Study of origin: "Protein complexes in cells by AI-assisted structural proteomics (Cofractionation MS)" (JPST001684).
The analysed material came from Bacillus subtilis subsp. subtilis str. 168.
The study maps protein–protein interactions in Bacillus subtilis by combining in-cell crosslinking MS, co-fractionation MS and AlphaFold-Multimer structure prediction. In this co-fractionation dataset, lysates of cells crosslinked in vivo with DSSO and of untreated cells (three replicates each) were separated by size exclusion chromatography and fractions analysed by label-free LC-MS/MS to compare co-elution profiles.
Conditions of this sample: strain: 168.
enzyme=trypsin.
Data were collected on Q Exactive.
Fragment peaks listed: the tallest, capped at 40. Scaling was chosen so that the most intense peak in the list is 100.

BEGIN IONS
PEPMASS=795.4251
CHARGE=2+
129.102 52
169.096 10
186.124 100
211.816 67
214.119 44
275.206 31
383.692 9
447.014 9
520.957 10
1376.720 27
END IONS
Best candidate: NVADGYAHNFLIKK, 60%
Neutral mass: 1588.836 Da
Labelled peaks:
ion	m/z
y1-H2O	129.10
a2	186.12
b2	214.12
y2	275.21
y12	1376.72